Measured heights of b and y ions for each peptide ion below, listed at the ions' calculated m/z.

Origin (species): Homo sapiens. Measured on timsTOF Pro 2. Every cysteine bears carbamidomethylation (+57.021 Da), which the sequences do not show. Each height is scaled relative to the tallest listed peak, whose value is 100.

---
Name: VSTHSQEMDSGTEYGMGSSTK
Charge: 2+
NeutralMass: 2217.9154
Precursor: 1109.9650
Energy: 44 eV
mz: [335.193, 425.214, 479.246, 512.246, 640.305, 667.308, 1102.447, 1204.515]
abundance: [76.5, 61.8, 47.1, 14.7, 33.8, 17.7, 100.0, 16.2]
assignment: ["y3", "b4", "y5", "b5", "b6", "y7", "b10", "y12"]

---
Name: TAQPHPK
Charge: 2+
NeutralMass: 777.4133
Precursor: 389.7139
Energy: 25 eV
mz: [244.166, 301.151, 381.224, 398.203, 478.277, 535.262, 606.336, 677.373]
abundance: [63.9, 26.5, 78.3, 66.3, 100.0, 53.0, 63.9, 31.3]
assignment: ["y2", "b3", "y3", "b4", "y4", "b5", "y5", "y6"]

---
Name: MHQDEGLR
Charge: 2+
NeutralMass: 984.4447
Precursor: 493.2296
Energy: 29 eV
mz: [269.107, 345.224, 397.165, 474.267, 512.192, 589.294, 698.256, 717.353, 811.340, 854.411]
abundance: [21.1, 23.3, 11.6, 20.3, 5.2, 33.2, 10.8, 100.0, 4.7, 9.9]
assignment: ["b2", "y3", "b3", "y4", "b4", "y5", "b6", "y6", "b7", "y7"]

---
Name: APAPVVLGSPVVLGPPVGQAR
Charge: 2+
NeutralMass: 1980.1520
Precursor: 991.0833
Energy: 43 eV
mz: [436.255, 627.357, 648.408, 705.429, 724.410, 792.461, 894.516, 1276.737, 1333.759]
abundance: [93.5, 58.7, 21.7, 21.7, 28.3, 52.2, 100.0, 52.2, 47.8]
assignment: ["b5", "y6", "b7", "b8", "y7", "b9", "y9", "y13", "y14"]

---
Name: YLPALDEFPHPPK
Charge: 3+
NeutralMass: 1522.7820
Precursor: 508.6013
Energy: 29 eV
mz: [244.166, 277.155, 341.218, 361.703, 478.277, 540.280, 575.330, 575.798, 624.325, 722.398, 851.441, 966.468, 1079.552, 1150.589]
abundance: [45.0, 20.8, 100.0, 42.5, 8.3, 36.7, 58.3, 22.5, 64.2, 40.8, 33.3, 51.7, 8.3, 40.0]
assignment: ["y2", "b2", "y3", "y6++", "y4", "y9++", "y5", "y10++", "y11++", "y6", "y7", "y8", "y9", "y10"]